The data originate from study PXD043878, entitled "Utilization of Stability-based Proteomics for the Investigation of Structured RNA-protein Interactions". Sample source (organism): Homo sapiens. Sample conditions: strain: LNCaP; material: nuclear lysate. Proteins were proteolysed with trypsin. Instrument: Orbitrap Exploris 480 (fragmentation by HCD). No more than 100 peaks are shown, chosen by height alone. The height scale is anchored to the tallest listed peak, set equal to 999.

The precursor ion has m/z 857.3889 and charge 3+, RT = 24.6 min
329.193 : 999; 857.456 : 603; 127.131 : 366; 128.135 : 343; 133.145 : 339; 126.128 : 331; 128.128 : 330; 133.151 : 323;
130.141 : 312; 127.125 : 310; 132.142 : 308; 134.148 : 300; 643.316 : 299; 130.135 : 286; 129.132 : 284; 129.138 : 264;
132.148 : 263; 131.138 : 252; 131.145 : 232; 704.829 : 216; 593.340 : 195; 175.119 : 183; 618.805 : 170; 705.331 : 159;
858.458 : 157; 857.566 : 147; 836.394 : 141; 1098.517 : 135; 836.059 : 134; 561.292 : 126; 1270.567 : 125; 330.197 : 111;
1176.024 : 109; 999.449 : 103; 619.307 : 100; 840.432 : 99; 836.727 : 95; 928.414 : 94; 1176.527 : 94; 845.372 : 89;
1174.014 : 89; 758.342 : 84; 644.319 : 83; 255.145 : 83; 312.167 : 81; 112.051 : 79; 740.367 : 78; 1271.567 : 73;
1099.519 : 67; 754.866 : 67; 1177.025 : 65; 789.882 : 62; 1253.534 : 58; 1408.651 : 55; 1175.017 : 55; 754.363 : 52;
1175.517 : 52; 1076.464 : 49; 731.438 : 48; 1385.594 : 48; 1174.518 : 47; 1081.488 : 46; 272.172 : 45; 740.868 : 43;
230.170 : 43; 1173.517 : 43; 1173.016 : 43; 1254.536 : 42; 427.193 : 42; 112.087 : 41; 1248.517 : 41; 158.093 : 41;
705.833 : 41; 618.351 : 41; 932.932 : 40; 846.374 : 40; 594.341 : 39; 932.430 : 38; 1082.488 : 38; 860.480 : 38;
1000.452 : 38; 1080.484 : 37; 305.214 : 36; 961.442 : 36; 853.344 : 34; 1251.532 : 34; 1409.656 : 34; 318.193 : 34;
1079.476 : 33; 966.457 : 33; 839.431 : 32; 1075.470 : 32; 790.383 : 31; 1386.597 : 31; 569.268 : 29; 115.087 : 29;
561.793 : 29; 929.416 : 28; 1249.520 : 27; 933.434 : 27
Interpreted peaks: 175.119 y1; 272.172 y2; 329.193 y3; 643.316 y6; 758.342 y7; 845.372 y8; 318.193 b3++; 561.292 b7++; 618.805 b8++; 1408.651 b10; 704.829 b10++; 754.363 b11++; 789.882 b12++; 158.093 y1-NH3; 255.145 y2-NH3; 312.167 y3-NH3; 427.193 y4-NH3; 928.414 y9-CH4SO; 999.449 y10-CH4SO; 1098.517 y11-CH4SO; 1270.567 y13-CH4SO; 1385.594 y14-CH4SO; 618.351 b3-NH3; 731.438 b4-NH3; 860.480 b5-NH3; 836.059 p-CH4SO+++; 112.087 immonium R-NH3; 305.214 intact tag; 126.128 tag reporter; 127.125 tag reporter; 127.131 tag reporter; 128.128 tag reporter; 128.135 tag reporter; 129.132 tag reporter; 129.138 tag reporter; 130.135 tag reporter; 130.141 tag reporter; 131.138 tag reporter; 131.145 tag reporter; 132.142 tag reporter; 132.148 tag reporter; 133.145 tag reporter; 133.151 tag reporter; 134.148 tag reporter; 330.197 y3 isotope; 561.793 b7++ isotope; 619.307 b8++ isotope; 644.319 y6 isotope; 705.331 b10++ isotope; 705.833 b10++ 2nd isotope; 754.866 b11++ isotope; 790.383 b12++ isotope; 836.394 p-CH4SO+++ isotope; 836.727 p-CH4SO+++ 2nd isotope; 846.374 y8 isotope; 929.416 y9-CH4SO isotope; 1000.452 y10-CH4SO isotope; 1099.519 y11-CH4SO isotope; 1271.567 y13-CH4SO isotope; 1386.597 y14-CH4SO isotope; 1409.656 b10 isotope
Potential peptides:
* [TMTpro]-SSRLEEDDGDVAM[Oxidation]SDAQDGPR [99%]
Mods: a TMTpro tag on the N-terminus and oxidation on M13
Error: -2.9 ppm
Intensity explained: 77%
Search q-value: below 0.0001
Organism: Homo sapiens
Order not fixed by the main ion series: S1-R3, L4-D7, G9-D10, A16-D18